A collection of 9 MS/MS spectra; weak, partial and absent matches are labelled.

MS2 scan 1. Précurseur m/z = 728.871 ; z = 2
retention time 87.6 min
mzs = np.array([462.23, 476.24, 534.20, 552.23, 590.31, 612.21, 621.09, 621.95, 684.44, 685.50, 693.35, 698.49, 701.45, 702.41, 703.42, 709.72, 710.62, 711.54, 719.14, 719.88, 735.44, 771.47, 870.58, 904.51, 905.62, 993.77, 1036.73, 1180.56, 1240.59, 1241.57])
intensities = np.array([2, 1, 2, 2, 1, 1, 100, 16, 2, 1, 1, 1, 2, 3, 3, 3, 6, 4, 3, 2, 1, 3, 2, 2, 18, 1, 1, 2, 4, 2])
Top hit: FEGSMPVLQTWR(+6) [moderate]
Fragment annotation: 534.20: b5-H2O, 709.72: y5, 719.88: p-H2O 2+, 905.62: y7, 1180.56: y10

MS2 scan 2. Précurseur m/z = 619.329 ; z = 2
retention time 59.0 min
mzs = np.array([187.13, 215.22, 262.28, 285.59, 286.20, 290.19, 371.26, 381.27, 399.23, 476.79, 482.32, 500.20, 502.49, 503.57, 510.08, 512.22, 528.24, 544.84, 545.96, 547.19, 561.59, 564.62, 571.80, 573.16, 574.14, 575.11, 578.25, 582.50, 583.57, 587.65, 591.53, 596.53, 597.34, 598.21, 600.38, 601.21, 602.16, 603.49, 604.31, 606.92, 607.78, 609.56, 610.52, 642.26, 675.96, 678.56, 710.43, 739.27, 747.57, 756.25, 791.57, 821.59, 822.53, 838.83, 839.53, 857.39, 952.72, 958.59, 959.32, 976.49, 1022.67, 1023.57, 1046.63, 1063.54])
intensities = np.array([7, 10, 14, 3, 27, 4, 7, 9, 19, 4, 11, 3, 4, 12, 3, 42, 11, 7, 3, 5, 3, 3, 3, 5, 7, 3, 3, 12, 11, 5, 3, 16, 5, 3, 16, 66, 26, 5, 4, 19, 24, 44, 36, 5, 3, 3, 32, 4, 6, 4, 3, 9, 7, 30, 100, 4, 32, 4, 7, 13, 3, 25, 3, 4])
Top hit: DVAIENNTLSR(+6) [very high]
Calculated monoisotopic mass: 1236.6406 Da
Matched intensity: 46%
Fragment annotation: 187.13: a2, 215.22: b2, 286.20: b3, 371.26: a4, 381.27: y3 or b4-H2O, 399.23: b4, 476.79: y8 2+, 482.32: y4, 503.57: y9-H2O 2+, 512.22: y9 2+, 528.24: b5, 596.53: y5, 597.34: y5 M+1, 642.26: b6, 710.43: y6, 756.25: b7, 839.53: y7, 857.39: b8, 952.72: y8, 1023.57: y9

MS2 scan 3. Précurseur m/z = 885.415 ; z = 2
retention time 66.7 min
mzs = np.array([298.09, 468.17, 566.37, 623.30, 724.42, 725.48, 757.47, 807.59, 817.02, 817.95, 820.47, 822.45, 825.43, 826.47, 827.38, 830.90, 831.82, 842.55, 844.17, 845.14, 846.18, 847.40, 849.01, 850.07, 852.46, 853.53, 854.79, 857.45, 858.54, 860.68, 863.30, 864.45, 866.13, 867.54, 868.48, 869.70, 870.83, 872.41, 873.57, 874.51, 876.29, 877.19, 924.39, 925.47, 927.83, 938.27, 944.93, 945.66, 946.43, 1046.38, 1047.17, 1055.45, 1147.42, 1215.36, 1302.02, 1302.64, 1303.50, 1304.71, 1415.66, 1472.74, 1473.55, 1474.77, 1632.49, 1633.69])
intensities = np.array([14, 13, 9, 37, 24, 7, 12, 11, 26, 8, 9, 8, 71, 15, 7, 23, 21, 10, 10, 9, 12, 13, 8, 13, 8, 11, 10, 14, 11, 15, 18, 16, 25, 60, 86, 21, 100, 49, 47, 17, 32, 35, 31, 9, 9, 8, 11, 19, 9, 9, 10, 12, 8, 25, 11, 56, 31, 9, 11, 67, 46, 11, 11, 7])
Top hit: HC(cam)GISC(cam)MVTTGGTNLR(+6) [very high]
Calculated monoisotopic mass: 1768.8114 Da
Matched intensity: 39%
Fragment annotation: 298.09: b2, 468.17: b4, 566.37: y5, 623.30: y6, 724.42: y7, 725.48: y7 M+1, 817.02: y15 2+, 825.43: y8, 826.47: y8 M+1, 846.18: b7, 876.29: p-H2O 2+, 924.39: y9, 925.47: y9 M+1, 1046.38: b9, 1055.45: y10, 1147.42: b10, 1302.64: y12, 1303.50: y12 M+1, 1415.66: y13, 1472.74: y14, 1473.55: y14 M+1

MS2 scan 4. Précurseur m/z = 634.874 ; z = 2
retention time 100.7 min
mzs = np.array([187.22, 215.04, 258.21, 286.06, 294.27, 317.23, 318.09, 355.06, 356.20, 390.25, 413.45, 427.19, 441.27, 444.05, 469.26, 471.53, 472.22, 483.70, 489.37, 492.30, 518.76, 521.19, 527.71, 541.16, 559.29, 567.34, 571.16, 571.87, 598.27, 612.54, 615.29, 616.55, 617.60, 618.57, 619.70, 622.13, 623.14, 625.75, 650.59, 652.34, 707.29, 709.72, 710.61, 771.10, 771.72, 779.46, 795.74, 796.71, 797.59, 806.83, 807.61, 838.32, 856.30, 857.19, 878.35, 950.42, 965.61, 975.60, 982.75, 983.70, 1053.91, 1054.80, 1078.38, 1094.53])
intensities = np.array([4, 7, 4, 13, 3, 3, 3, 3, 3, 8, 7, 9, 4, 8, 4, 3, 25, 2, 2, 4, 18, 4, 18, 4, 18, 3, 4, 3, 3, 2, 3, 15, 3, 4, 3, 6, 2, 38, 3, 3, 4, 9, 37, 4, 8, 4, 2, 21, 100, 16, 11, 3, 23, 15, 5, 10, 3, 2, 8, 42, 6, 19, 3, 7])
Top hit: none found

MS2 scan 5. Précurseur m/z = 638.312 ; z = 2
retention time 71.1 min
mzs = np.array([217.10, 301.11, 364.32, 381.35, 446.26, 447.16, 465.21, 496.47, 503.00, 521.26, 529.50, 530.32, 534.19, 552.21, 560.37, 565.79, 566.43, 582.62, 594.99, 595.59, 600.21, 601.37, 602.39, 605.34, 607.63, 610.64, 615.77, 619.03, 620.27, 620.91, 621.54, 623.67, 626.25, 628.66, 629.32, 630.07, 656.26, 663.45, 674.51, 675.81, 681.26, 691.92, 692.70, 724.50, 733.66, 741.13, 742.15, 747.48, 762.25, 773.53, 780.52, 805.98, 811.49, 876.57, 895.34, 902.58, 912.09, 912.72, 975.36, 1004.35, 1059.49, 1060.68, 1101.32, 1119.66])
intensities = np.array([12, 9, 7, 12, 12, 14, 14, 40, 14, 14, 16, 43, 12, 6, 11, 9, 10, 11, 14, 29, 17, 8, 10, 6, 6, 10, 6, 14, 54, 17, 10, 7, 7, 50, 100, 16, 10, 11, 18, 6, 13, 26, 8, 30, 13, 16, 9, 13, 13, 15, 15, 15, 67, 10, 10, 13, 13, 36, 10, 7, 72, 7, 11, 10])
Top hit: SEFTSEVDSLR(+6) [very high]
Calculated monoisotopic mass: 1274.6086 Da
Matched intensity: 46%
Fragment annotation: 217.10: b2, 381.35: y3, 465.21: b4, 496.47: y4, 530.32: y9 2+, 552.21: b5, 594.99: y10 2+, 595.59: y5, 629.32: p-H2O 2+, 663.45: b6-H2O, 681.26: b6, 724.50: y6, 780.52: b7, 811.49: y7, 895.34: b8, 912.72: y8, 1059.49: y9, 1060.68: y9 M+1

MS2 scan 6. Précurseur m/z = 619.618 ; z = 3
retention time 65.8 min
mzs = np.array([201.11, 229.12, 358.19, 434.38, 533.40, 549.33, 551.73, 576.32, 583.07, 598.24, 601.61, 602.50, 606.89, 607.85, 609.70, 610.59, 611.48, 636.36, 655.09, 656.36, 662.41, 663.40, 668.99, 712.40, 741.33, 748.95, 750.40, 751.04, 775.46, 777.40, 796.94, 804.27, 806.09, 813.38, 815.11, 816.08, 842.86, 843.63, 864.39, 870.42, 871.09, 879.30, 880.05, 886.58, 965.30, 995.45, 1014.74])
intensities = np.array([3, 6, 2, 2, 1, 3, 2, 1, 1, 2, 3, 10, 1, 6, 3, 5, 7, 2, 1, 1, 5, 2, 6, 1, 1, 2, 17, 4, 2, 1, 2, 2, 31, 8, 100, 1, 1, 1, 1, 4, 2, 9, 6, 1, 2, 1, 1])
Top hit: VEEYDLHTSDIDMQR(+6) [very high]
Calculated monoisotopic mass: 1855.8354 Da
Matched intensity: 70%
Fragment annotation: 201.11: a2, 229.12: b2, 602.50: y10-H2O 2+, 611.48: y10 2+, 636.36: b5, 668.99: y11 2+, 750.40: y12 2+, 806.09: y13-H2O 2+, 815.11: y13 2+, 870.42: y7, 879.30: y14 2+

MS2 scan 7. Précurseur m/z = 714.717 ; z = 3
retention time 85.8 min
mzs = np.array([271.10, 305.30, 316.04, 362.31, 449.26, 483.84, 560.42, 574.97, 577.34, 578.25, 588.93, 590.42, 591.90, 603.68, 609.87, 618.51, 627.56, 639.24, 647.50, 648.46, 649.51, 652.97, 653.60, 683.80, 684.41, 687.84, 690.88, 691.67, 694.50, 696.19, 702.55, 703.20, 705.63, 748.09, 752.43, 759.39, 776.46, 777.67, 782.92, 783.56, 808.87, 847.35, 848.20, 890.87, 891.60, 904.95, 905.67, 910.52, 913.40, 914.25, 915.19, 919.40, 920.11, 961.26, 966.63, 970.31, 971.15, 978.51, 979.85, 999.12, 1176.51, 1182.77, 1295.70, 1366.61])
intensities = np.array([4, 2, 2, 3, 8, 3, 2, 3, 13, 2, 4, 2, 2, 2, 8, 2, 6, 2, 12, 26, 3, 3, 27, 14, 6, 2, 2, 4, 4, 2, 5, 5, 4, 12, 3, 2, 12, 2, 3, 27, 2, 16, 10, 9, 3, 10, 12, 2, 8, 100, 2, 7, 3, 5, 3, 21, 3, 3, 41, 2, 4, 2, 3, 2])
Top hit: AIM(ox)DLGASVTFRSKAMGALGK via the M+2 peak [moderate]
Fragment annotation: 560.42: b5, 647.50: y7, 683.80: b13 2+ or y13 2+, 782.92: b15 2+, 847.35: y17 2+, 904.95: y18 2+, 970.31: y19-NH3 2+, 978.51: y19 2+

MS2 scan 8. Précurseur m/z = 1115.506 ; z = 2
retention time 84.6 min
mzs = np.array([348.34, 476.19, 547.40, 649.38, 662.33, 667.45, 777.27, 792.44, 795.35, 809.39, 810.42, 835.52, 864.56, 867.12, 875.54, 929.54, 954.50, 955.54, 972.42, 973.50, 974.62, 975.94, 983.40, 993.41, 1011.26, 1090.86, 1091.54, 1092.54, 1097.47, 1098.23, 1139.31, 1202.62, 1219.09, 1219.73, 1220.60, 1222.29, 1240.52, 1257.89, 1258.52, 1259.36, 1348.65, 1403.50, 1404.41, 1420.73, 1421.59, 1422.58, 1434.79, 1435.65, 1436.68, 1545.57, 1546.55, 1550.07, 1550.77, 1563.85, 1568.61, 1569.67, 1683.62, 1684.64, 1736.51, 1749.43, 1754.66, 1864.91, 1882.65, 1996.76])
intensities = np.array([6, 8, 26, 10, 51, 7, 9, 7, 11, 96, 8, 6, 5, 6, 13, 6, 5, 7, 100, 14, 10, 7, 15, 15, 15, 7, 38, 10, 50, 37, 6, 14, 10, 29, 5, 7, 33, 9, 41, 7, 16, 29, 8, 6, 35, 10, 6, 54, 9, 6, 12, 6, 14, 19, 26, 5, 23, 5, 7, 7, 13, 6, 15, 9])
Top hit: TYTDWQSEQLYFDAQNSK(+6) [high]
Calculated monoisotopic mass: 2228.9958 Da
Matched intensity: 28%
Fragment annotation: 348.34: b3-H2O, 649.38: b5-H2O, 667.45: b5, 777.27: b6-H2O, 795.35: b6, 864.56: b7-H2O, 875.54: y14 2+, 983.40: a8 or y16 2+, 993.41: b8-H2O, 1011.26: b8, 1091.54: y9, 1092.54: y9 M+1, 1139.31: b9, 1202.62: y10-NH3, 1219.73: y10, 1220.60: y10 M+1, 1348.65: y11, 1435.65: y12, 1436.68: y12 M+1, 1563.85: y13, 1864.91: y15

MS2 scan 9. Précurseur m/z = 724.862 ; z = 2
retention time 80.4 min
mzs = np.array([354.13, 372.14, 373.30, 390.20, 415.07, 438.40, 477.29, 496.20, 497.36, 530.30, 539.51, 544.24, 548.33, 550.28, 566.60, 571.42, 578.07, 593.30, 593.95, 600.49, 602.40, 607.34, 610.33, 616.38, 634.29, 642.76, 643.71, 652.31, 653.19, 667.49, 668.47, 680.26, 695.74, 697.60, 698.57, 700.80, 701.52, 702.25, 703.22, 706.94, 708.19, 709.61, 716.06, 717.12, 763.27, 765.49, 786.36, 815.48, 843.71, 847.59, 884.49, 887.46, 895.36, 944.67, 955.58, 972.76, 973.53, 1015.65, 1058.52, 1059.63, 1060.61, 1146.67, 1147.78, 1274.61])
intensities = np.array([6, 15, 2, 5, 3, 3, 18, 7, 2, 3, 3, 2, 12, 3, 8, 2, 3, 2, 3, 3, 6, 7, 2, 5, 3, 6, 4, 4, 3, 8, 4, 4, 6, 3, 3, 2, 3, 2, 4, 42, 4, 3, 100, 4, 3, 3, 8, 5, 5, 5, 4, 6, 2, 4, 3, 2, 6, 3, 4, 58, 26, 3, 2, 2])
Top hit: SGSGTPFFETSLGR(+6) [moderate]
Fragment annotation: 372.14: b5-H2O, 373.30: b5-H2O M+1, 390.20: b5, 438.40: y4, 539.51: y5, 616.38: b7-H2O, 634.29: b7, 716.06: p-H2O 2+, 815.48: y7, 1059.63: y9, 1060.61: y9 M+1

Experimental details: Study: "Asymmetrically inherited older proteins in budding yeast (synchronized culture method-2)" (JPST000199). The sample derives from Saccharomyces cerevisiae. The proteins had been digested by trypsin. MS instrument: LTQ Orbitrap. Fragment tolerance: 0.5 m/z.